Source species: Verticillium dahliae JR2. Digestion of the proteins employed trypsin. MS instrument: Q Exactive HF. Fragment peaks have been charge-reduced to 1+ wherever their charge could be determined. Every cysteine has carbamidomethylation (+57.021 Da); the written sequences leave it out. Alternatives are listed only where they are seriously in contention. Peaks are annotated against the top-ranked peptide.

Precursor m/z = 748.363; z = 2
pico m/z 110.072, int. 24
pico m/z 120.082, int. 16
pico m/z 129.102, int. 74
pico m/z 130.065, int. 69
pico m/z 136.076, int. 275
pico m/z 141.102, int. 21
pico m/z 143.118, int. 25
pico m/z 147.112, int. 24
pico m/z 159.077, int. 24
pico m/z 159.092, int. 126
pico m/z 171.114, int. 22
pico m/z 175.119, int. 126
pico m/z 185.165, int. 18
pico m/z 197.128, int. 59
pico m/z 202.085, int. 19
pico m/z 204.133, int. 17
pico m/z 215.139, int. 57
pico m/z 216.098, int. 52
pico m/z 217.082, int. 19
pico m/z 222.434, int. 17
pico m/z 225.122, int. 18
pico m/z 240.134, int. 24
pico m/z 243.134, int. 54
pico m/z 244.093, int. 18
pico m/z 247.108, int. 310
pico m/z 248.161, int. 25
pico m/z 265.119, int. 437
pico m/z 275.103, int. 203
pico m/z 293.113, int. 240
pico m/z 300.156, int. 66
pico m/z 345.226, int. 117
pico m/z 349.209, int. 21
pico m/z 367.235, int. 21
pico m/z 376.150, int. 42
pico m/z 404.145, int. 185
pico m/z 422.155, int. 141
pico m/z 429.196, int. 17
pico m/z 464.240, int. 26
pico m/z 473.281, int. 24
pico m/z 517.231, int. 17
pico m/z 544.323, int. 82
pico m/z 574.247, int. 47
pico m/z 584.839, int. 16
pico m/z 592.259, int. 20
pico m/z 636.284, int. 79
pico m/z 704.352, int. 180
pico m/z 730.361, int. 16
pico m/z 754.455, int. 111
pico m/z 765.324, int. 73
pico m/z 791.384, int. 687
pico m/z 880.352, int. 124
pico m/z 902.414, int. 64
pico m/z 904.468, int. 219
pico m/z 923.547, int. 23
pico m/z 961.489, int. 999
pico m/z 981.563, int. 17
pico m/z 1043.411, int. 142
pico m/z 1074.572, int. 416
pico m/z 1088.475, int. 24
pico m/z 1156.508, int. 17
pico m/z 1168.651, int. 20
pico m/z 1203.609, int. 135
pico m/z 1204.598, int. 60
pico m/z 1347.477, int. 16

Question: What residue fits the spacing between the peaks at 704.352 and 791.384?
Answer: The peaks are 87.032 apart, matching serine (S) with residue mass 87.032.

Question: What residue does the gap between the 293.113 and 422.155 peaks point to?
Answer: Gap 129.042: glutamate (E), residue mass 129.043.

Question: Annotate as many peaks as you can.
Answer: 136.08 (immonium Y); 143.12 (internal LG-CO); 171.11 (internal LG); 175.12 (y1); 215.14 (internal EL-CO); 225.12 (internal EL-H2O); 243.13 (internal EL); 265.12 (a2); 275.10 (b2-H2O); 293.11 (b2); 300.16 (internal ELG); 345.23 (y3); 404.15 (b3-H2O); 422.16 (b3); 473.28 (y4); 517.23 (b4-H2O); 544.32 (y5); 574.25 (b5-H2O); 592.26 (b5); 704.35 (y6); 791.38 (y7); 904.47 (y8); 961.49 (y9); 1074.57 (y10); 1203.61 (y11)

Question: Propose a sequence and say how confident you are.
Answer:
- EYELGLSCAQGIR (0.99)

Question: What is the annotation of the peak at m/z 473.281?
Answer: m/z 473.281: y4, the last 4 residues (QGIR), charge 1+.

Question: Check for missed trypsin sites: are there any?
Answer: Zero.